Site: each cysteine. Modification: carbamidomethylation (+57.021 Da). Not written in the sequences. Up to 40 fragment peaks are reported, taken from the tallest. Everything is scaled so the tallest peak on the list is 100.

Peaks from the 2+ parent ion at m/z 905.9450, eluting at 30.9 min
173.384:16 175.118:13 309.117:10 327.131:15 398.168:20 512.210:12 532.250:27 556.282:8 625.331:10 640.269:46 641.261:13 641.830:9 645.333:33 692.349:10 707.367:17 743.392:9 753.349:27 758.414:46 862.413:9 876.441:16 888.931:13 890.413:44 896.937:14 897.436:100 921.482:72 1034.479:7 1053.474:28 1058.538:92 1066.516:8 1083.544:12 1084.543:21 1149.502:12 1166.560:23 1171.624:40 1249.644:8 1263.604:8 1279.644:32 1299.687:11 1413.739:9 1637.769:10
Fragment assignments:
y_1+	175.118
y_4+	532.250
y_5+	645.333
y_6+	758.414
y_7+	921.482
y_8+	1058.538
y_9+	1171.624
y_10+	1299.687
y_11+	1413.739
y_11++	707.367
b_3+	327.131
b_4+	398.168
b_5+	512.210
b_6+	640.269
b_7+	753.349
b_8+	890.413
b_9+	1053.474
b_10+	1166.560
b_11+	1279.644
y_10-NH3++	641.830
b_3-H2O+	309.117
a_8+	862.413
parent-H2O++	896.937
parent-NH3++	897.436
Best candidate: [Gln->pyro-Glu]-QSQANQLHYLINNER
Confidence in the match: confident
Modified residues: cyclisation to pyroglutamate on the N-terminus
Error: -0.2 ppm
Explained intensity: 80%
Backbone bonds with an ion: 10 of 14
Source protein: Cysteine-rich secretory protein family protein (FEAC_13360, A0A0D8FV72)
Position in protein: 90-104
Measured neutral mass: 1809.875 Da
Order taken from the database: Q1-Q3, N12-E14

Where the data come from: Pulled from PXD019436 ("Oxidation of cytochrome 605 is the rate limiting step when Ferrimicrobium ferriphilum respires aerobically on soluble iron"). The sample was prepared from Ferrimicrobium acidiphilum DSM 19497. Enzymatic digestion was performed using trypsin. The instrument in this experiment was Orbitrap Fusion; ions were fragmented by HCD.